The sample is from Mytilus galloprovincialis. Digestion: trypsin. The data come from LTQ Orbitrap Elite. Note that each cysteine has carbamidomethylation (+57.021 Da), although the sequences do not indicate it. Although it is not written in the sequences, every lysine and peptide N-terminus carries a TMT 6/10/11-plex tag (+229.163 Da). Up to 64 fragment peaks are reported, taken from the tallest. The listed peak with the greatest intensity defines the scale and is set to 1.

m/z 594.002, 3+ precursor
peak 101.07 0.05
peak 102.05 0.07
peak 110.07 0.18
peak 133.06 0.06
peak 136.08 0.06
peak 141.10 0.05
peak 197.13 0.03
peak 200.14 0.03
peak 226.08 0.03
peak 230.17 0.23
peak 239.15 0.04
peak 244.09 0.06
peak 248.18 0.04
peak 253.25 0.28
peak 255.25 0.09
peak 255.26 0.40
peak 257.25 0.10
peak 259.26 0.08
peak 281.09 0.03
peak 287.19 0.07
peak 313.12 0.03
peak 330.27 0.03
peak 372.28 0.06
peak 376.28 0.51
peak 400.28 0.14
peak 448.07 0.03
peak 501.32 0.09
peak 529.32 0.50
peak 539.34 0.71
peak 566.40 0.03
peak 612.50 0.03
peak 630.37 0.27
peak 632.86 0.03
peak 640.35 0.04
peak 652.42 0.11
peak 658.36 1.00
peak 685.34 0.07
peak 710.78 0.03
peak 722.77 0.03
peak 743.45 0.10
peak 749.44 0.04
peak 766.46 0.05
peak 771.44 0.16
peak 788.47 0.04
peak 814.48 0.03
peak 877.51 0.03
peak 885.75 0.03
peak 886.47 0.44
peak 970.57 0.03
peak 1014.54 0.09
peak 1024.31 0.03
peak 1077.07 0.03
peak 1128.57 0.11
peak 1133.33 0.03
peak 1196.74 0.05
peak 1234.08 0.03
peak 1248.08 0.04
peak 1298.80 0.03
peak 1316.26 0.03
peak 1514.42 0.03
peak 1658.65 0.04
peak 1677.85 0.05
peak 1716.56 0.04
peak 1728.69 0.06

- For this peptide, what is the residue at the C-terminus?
  Lysine, K.

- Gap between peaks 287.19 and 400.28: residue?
  Gap of 113.09 observed, consistent with residue mass 113.08 for leucine or isoleucine (L/I).

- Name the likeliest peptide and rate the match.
  GLEEIDQNIYK
Confidence: confident

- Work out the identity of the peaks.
  101.07 immonium Q, 102.05 immonium E, 136.08 immonium Y, 230.17 intact tag, 244.09 internal DQ, 287.19 b1, 372.28 a2, 376.28 y1, 400.28 b2, 501.32 a3, 529.32 b3, 539.34 y2, 630.37 a4, 640.35 b4-H2O, 652.42 y3, 658.36 b4, 743.45 a5, 749.44 y4-NH3, 766.46 y4, 771.44 b5, 877.51 y5-NH3, 886.47 b6, 1014.54 b7, 1128.57 b8

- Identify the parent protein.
  Glycoside hydrolase family 5 domain-containing protein (MGAL_10B049370, A0A8B6EGW6), residues 238 to 248.

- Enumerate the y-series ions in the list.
  y1, y2, y3 and y4.

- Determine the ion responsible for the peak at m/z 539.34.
  What appears at m/z 539.34 is y2, namely the last 2 residues (YK), charge 1+.